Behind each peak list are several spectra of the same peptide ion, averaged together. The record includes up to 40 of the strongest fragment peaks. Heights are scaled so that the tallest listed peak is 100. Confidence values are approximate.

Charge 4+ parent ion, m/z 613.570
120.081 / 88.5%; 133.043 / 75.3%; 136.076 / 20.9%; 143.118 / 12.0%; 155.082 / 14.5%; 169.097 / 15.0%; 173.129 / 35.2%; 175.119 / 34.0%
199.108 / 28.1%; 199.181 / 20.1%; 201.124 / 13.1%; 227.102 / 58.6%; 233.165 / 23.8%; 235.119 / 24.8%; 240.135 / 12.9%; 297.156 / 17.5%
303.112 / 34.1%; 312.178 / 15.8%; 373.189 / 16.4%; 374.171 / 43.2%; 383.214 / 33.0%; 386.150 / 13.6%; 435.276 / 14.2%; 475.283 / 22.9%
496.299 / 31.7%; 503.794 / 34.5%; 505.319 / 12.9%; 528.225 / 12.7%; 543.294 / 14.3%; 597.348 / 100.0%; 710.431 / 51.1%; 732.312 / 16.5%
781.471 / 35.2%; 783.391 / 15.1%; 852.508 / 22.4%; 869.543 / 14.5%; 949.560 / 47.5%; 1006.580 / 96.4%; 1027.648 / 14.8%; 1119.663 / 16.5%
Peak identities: 597.35 [y5], 1006.58 [y10], 120.08 [F immonium], 133.04 [C(cam) immonium], 227.10 [int. PE], 710.43 [y6], 949.56 [y9], 374.17 [int. PEF], 781.47 [y7], 503.79 [y10++], 303.11 [b3], 175.12 [y1], 383.21 [y3], 496.30 [y4], 199.11 [int. PE-CO], 475.28 [y9++], 852.51 [y8], 297.16 [int. GPAA], 732.31 [b7], 1119.66 [y11], 373.19 [int. PQF], 312.18 [y2], 169.10 [int. PA], 155.08 [int. GP], 543.29 [int. PQFGL], 386.15 [int. C[Carbamidomethyl]PQ], 240.14 [int. PAA], 528.23 [b5]
Proposed peptides:
#1 AAC[Carbamidomethyl]PQFGLNPEFIGPAAITLAHR (prob. 0.99)
Modified residues: carbamidomethylation on C3; Chemical formula: C111H171N31O30S; Monoisotopic mass: 2450.2529 Da; Matched intensity: 82%; From protein: Fumarate reductase iron-sulfur subunit (frdB, P0AC47); Protein positions: 157-179; Species: Escherichia coli; Order not fixed by the main ion series: A1-C3, P4-Q5, F6-G7, L8-F12

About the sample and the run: The sample was prepared from Escherichia coli. Precursors were fragmented using HCD.